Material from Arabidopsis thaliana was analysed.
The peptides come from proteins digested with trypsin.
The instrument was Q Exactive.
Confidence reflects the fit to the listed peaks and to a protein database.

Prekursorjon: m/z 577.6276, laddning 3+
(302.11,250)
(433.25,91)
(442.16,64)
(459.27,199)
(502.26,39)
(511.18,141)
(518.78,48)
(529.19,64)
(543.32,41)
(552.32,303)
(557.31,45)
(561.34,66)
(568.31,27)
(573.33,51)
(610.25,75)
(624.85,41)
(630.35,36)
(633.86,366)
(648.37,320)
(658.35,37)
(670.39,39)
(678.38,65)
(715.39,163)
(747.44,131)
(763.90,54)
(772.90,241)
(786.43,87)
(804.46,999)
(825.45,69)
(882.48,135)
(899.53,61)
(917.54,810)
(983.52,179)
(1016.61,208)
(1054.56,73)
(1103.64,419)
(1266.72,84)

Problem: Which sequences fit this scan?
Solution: DADYYSVLGVSKNATK
Conf.: 0.99

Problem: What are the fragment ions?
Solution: 433.25 is y4; 561.34 is y5; 648.37 is y6; 747.44 is y7; 804.46 is y8; 917.54 is y9; 459.27 is y9++; 1016.61 is y10; 1103.64 is y11; 552.32 is y11++; 1266.72 is y12; 633.86 is y12++; 715.39 is y13++; 772.90 is y14++; 543.32 is y5-H2O; 630.35 is y6-H2O; 899.53 is y9-H2O; 624.85 is y12-H2O++; 763.90 is y14-H2O++; 442.16 is int. DYY

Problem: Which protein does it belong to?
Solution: Chaperone protein dnaJ A6, chloroplastic (DJA6, Q9SJZ7), residues 84 to 99; the same sequence is also encoded elsewhere (other genes: 1).

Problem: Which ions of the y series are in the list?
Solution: y4, y5, y6, y7, y8, y9, y10, y11, y12, y13 and y14.